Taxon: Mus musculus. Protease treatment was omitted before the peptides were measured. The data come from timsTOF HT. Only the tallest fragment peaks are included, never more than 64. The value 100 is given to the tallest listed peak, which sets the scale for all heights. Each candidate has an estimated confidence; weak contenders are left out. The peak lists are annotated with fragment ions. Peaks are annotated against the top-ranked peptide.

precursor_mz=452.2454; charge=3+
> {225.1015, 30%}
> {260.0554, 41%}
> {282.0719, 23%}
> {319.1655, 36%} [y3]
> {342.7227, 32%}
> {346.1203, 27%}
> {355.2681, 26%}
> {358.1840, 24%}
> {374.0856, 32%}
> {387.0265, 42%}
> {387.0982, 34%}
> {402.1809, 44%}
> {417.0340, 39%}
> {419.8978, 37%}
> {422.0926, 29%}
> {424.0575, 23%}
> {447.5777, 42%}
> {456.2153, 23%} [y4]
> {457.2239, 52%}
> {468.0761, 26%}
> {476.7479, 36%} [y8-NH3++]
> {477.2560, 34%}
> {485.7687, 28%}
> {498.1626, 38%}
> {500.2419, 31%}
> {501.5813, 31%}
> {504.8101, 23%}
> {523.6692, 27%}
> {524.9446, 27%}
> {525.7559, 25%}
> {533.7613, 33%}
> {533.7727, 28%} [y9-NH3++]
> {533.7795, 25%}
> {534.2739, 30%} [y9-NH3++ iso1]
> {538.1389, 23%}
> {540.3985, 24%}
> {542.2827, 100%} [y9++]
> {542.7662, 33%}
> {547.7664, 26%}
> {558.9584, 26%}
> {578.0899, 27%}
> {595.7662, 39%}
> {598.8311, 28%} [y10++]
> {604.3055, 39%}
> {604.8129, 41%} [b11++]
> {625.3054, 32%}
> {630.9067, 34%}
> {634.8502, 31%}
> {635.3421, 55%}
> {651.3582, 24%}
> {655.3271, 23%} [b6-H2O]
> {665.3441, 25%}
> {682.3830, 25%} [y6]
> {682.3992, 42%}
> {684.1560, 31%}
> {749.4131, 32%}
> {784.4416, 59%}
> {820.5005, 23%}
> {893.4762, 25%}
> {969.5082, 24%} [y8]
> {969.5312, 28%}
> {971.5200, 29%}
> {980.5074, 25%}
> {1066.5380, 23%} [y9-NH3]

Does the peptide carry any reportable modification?
No, nothing to report.

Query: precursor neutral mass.
Neutral mass = 3 × (m/z − 1.00728) = 1353.714 Da.

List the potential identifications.
1) SAINWTLIHGDK	almost certain, 99%

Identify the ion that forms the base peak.
Ion y9++ is the peak at m/z 542.2827: the last 9 residues (NWTLIHGDK), charge 2+.

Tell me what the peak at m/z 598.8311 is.
The peak at m/z 598.8311 is the ion y10++, which here means the last 10 residues (INWTLIHGDK), charge 2+.